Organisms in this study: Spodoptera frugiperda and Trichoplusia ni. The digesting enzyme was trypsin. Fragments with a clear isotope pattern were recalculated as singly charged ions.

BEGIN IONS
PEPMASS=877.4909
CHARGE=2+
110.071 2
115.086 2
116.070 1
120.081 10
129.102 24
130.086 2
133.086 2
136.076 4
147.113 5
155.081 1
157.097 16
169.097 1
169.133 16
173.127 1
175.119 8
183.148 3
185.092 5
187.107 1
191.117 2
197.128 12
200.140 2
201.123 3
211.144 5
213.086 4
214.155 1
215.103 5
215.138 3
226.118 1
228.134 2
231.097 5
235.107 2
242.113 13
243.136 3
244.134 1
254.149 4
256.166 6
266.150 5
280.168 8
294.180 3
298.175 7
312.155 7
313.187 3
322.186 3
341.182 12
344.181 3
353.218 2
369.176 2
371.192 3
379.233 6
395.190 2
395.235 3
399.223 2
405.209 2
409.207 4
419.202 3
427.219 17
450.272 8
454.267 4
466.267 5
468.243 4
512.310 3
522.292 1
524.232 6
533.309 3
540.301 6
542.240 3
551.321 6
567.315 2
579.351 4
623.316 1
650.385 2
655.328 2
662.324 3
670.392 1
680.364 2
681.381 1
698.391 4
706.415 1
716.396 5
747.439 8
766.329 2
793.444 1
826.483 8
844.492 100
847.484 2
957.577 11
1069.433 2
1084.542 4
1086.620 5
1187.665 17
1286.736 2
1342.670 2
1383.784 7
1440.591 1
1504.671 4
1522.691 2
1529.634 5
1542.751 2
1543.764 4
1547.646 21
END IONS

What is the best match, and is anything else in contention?
GVVDPVTEIPPALATFK
P(correct): 99%

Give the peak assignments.
imm F	120.081
a2+	129.102
y1-NH3+	130.086
y1+	147.113
b2+	157.097
int PA	169.097
int PV-CO	169.133
int VT-CO	173.127
int IP-CO	183.148
int DP-CO	185.092
int VD-CO	187.107
int PV	197.128
int VT	201.123
int IP	211.144
int DP	213.086
int VD	215.103
int EI-CO	215.138
int TE	231.097
int EI	243.136
b3+	256.166
int PPA	266.150
int PVT-H2O	280.168
y2+	294.180
int PVT	298.175
int VDP	312.155
int TEI	344.181
int PALA	353.218
b4+	371.192
int IPPA	379.233
int PVTE	427.219
int PPALA	450.272
int PALAT	454.267
y4+	466.267
b5+	468.243
int PVTEI	540.301
int PPALAT	551.321
b6+	567.315
y5+	579.351
y6+	650.385
y7+	747.439
y8-H2O+	826.483
y8+	844.492
y9+	957.577
y10+	1086.620
y11+	1187.665
y12+	1286.736
y13+	1383.784

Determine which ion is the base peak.
m/z 844.492: y8+, the last 8 residues (PPALATFK), charge 1+.

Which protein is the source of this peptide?
Intermembrane lipid transfer protein VPS13B isoform X1 (LOC118268317, A0A9R0F2I5, Spodoptera frugiperda), residues 1893 to 1909.